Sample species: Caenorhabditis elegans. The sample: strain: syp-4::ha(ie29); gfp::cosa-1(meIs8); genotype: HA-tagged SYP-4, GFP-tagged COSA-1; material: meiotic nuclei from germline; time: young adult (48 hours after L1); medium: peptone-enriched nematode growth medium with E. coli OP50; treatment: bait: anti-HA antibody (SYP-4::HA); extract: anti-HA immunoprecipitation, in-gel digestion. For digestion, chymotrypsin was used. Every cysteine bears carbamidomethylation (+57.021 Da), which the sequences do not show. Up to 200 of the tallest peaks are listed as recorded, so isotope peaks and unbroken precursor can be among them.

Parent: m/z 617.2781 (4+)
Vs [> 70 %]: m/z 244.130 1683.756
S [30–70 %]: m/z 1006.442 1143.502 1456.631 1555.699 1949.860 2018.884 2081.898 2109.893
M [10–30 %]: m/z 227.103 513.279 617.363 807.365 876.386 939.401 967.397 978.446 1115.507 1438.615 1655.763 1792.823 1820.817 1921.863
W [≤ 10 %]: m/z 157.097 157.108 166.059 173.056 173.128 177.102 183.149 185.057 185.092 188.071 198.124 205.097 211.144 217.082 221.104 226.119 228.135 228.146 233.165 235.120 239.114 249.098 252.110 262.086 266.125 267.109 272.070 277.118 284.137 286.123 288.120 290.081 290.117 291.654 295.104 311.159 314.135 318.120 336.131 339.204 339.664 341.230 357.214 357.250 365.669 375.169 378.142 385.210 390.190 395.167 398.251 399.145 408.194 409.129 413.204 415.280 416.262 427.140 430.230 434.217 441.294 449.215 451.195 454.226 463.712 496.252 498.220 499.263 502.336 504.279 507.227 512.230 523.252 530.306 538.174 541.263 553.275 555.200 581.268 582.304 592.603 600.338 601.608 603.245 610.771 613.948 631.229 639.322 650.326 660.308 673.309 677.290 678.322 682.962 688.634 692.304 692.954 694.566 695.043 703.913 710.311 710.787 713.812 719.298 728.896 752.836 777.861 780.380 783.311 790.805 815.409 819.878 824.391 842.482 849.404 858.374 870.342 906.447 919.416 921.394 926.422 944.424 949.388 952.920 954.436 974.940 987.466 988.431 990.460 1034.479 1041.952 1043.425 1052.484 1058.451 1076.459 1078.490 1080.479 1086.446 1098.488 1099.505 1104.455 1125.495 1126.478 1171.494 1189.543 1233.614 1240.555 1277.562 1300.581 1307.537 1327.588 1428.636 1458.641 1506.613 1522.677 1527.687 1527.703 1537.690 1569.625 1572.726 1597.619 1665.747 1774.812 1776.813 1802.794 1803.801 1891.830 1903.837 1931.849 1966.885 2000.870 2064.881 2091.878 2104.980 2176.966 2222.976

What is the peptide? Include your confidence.
* RAIGDCGFEHPSEVQHECIPQ - 99%

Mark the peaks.
244.130 -> y2 | 357.214 -> y3 | 228.146 -> b2 | 341.230 -> b3 | 398.251 -> b4 | 513.279 -> b5 | 673.309 -> b6 | 365.669 -> b7++ | 1006.442 -> b9 | 1143.502 -> b10 | 1240.555 -> b11 | 1327.588 -> b12 | 1456.631 -> b13 | 1555.699 -> b14 | 1683.756 -> b15 | 1820.817 -> b16 | 1949.860 -> b17 | 2109.893 -> b18 | 2222.976 -> b19 | 226.119 -> y2-H2O | 227.103 -> y2-NH3 | 339.204 -> y3-H2O | 496.252 -> b5-NH3 | 988.431 -> b9-H2O | 1125.495 -> b10-H2O | 1126.478 -> b10-NH3 | 1438.615 -> b13-H2O | 1537.690 -> b14-H2O | 1665.747 -> b15-H2O | 1802.794 -> b16-H2O | 1803.801 -> b16-NH3 | 1931.849 -> b17-H2O | 2091.878 -> b18-H2O | 978.446 -> a9 | 1115.507 -> a10 | 1428.636 -> a13 | 1527.703 -> a14 | 1655.763 -> a15 | 1792.823 -> a16 | 1921.863 -> a17 | 2081.898 -> a18 | 157.097 -> PS-CO internal | 173.056 -> GD internal | 177.102 -> GF-CO internal | 183.149 -> IP-CO internal | 185.092 -> PS internal | 205.097 -> GF internal | 211.144 -> IP internal | 217.082 -> SE internal | 228.135 -> VQ internal | 235.120 -> HP internal | 239.114 -> EH-CO internal | 249.098 -> EH-H2O internal | 262.086 -> EC-CO internal | 266.125 -> QH internal | 267.109 -> EH internal | 272.070 -> EC-H2O internal | 277.118 -> FE internal | 290.081 -> EC internal | 314.135 -> PSE internal | 395.167 -> QHE internal | 409.129 -> HEC-H2O internal | 413.204 -> PSEV internal | 427.140 -> HEC internal | 451.195 -> EHPS internal | 541.263 -> PSEVQ internal | 555.200 -> QHEC internal | 678.322 -> PSEVQH internal

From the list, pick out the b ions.
b2, b3, b4, b5, b6, b7, b9, b10, b11, b12, b13, b14, b15, b16, b17, b18 and b19.